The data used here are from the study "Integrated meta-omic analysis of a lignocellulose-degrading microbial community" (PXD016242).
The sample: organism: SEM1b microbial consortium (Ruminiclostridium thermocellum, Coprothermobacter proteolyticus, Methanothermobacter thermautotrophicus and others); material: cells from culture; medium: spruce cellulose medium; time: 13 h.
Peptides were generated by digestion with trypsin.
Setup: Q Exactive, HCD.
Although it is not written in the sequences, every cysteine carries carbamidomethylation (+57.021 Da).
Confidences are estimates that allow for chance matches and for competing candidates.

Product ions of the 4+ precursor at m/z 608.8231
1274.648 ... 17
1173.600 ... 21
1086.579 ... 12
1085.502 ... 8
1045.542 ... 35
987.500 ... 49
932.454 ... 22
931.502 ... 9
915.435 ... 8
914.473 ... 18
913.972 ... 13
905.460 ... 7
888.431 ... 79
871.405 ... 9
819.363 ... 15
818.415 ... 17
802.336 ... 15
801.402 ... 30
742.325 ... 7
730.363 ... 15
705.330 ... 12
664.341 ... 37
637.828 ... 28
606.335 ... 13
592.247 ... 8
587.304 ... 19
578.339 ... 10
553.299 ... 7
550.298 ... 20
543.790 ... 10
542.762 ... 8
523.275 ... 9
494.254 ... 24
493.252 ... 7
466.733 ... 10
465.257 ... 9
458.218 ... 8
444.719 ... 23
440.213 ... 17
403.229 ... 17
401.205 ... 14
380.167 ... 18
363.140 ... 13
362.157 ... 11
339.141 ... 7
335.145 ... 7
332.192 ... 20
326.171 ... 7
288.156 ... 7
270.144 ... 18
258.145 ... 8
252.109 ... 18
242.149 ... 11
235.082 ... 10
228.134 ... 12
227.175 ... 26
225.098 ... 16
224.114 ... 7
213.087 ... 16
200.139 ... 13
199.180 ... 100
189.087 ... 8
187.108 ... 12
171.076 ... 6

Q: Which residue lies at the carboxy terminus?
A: K, that is, lysine.

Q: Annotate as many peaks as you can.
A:
332.19,y3
403.23,y4
550.30,y5
664.34,y6
801.40,y7
401.21,y7++
888.43,y8
444.72,y8++
987.50,y9
494.25,y9++
543.79,y10++
1173.60,y11
587.30,y11++
1274.65,y12
637.83,y12++
913.97,y17++
227.18,b2
606.34,b5
818.42,b7
931.50,b8
1045.54,b9
523.28,b9++
258.15,y2-NH3
871.41,y8-NH3
905.46,y17-NH3++
914.47,b8-NH3
199.18,a2
578.34,a5
171.08,TS-H2O internal
187.11,SV internal
189.09,TS internal
200.14,IN-CO internal
213.09,PD internal
224.11,NH-CO internal
225.10,SH internal
228.13,IN internal
242.15,LQ internal
252.11,NH internal
270.14,TSV-H2O internal
288.16,TSV internal
326.17,PDI internal
339.14,SHN internal
380.17,QNH internal
440.21,PDIN internal
493.25,LQNH internal
553.30,PDINI internal

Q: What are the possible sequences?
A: {"LLQNHPDINITSVVSHNFAGQK": "99%"}

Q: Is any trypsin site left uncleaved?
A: No, none.

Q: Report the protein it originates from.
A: N-acetyl-gamma-glutamyl-phosphate reductase (argC, A3DGK5, Acetivibrio thermocellus), residues 20 to 41.

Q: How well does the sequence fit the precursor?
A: Compared with the calculated m/z (608.8225), the error amounts to +1.0 ppm.

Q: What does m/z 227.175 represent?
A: m/z 227.175 = b2; the first 2 residues (LL), charge 1+.